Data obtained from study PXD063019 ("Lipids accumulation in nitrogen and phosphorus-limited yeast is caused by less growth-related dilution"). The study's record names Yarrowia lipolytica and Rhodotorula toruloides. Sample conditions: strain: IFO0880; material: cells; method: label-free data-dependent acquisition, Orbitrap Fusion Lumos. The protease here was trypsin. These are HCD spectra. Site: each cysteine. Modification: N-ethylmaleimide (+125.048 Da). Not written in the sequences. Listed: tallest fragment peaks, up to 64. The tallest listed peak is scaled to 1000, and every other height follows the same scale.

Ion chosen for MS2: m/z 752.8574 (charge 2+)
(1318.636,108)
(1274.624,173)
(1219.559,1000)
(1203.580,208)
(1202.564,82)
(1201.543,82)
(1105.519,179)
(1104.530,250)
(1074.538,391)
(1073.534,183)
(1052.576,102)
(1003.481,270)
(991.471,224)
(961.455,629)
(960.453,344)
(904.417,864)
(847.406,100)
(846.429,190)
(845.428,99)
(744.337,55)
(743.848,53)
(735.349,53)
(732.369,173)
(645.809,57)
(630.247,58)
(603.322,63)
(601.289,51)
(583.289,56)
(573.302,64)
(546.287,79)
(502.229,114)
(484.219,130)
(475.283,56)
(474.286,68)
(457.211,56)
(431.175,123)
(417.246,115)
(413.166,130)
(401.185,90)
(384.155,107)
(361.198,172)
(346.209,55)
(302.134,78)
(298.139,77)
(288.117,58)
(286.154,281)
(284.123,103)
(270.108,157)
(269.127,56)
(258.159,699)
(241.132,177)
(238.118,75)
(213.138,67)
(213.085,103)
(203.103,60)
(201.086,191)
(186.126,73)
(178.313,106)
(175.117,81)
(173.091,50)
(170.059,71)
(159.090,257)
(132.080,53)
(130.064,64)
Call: WVDTVGDWEAAQK
Confidence: 99%
Chemical formula: C68H97N17O22 | Precursor error: +0.6 ppm | Matched intensity: 50% | Cleavages seen: 10 of 12 | Observed mass: 1503.700 Da
Annotated peaks: imm W = 159.09; EA-CO internal = 173.09; EA internal = 201.09; a2 = 258.16; b2 = 286.15; y3 = 346.21; b3 = 401.19; y4 = 417.25; b4-H2O = 484.22; b4 = 502.23; y5 = 546.29; a5 = 573.30; b5-H2O = 583.29; b5 = 601.29; y6 = 732.37; precursor-H2O^2+ = 743.85; precursor-NH3^2+ = 744.34; y7 = 847.41; y8 = 904.42; y9 = 1003.48; y10 = 1104.53; y11-H2O = 1201.54; y11 = 1219.56; y12 = 1318.64
Looks chimeric with: ETAEIDNQEIWR (2+, m/z 752.36): y1 = 175.12; b3 = 302.13; y2 = 361.20; b4 = 431.18; y3 = 474.29; y4 = 603.32; y6 = 845.43; y7 = 960.45; y8 = 1073.53